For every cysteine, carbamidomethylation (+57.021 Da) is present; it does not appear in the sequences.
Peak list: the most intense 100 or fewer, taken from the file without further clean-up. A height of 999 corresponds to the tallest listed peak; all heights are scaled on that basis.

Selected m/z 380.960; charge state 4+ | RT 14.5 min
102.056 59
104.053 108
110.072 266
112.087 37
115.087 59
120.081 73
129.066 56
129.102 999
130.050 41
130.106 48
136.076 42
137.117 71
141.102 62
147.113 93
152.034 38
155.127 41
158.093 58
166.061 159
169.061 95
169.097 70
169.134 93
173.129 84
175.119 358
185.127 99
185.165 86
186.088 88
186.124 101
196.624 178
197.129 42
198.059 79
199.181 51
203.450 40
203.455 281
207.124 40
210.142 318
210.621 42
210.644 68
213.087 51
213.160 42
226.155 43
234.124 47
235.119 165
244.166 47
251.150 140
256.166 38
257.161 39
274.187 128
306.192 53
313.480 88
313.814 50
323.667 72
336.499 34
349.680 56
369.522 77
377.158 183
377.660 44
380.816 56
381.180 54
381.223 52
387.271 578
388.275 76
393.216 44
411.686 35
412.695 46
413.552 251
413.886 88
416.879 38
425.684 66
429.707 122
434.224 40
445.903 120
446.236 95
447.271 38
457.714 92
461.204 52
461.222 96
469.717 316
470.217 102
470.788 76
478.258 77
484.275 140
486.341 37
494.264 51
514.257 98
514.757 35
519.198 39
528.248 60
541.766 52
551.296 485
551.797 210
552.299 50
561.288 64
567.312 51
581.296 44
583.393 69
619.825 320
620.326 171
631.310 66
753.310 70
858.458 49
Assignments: y1 +R (175.119), y2 +V (274.187), y3 +L (387.271), y4 +V (486.341), y5 +P (583.393), y9++ (551.296), y10++ +H (619.825), y10+++ (413.552), y11+++ +P (445.903), b2 +GK (186.124), b4++ +PH (210.621), b8++ (469.717), b8+++ (313.480), y1-NH3 (158.093), y2-NH3 (257.161), b2-NH3 (169.097), b8-NH3++ (461.204), int(CSRN[Deamidated]) (519.198), int(PHCSRN[Deamidated]) (753.310), H immonium (110.072), R-NH3 immonium (112.087), b8+++ isotope (313.814), y3 isotope (388.275), y10+++ isotope (413.886), y11+++ isotope (446.236), b8++ isotope (470.217), y9++ isotope (551.797), y9++ 2nd isotope (552.299), y10++ isotope (620.326)
Best match: GKPHCSRN[Deamidated]PVLVR - 99%
PTMs: deamidation on N8; Elemental formula: C64H109N23O18S; Theoretical neutral mass: 1519.8042 Da; Taxon: Homo sapiens

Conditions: Species sampled: Homo sapiens. Conditions of this sample: strain: HEK293; material: cells; method: SILAC labelling; fraction: 05. Cleaved with trypsin. Ion dissociation was performed by HCD.